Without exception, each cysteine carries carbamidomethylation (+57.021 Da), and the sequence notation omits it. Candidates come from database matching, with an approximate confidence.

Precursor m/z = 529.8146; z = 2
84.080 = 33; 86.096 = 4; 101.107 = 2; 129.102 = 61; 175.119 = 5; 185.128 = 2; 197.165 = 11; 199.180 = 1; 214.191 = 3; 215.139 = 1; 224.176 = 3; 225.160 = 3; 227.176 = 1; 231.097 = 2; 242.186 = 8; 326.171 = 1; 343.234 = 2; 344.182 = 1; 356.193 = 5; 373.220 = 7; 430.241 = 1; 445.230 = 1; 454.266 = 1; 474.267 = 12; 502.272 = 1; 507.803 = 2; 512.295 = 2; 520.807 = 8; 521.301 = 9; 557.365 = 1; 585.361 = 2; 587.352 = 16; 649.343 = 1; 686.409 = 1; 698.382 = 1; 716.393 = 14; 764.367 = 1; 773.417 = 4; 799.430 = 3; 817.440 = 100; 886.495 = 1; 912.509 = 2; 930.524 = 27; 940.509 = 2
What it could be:
1. KITELTPTR (very high)
Modifications: none
Theoretical neutral mass: 1057.6132 Da
Intensity explained: 75%
Bonds covered: 7 of 8
Precursor neutral mass: 1057.615 Da
Residues whose order the peaks leave open: P7-T8
Peak identities: 175.12 -> y1; 373.22 -> y3; 474.27 -> y4; 587.35 -> y5; 716.39 -> y6; 817.44 -> y7; 930.52 -> y8; 242.19 -> b2; 343.23 -> b3; 585.36 -> b5; 686.41 -> b6; 356.19 -> y3-17; 698.38 -> y6-18; 799.43 -> y7-18; 912.51 -> y8-18; 224.18 -> b2-18; 225.16 -> b2-17; 454.27 -> b4-18; 101.11 -> a1; 214.19 -> a2; 557.37 -> a5; 520.81 -> parent-18(2+); 521.30 -> parent-17(2+); 215.14 -> IT internal; 231.10 -> TE internal; 326.17 -> ITE-18 internal; 344.18 -> ITE internal; 445.23 -> TELT internal; 84.08 -> imm(K-17); 86.10 -> imm(L/I)

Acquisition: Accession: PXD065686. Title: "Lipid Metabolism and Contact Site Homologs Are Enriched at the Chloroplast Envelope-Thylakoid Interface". The sample derives from Lathyrus oleraceus. The sample: material: chloroplast membrane fraction; extract: sucrose gradient membrane fraction, in-gel tryptic digest. The enzyme used for digestion was trypsin. Run on Orbitrap Eclipse.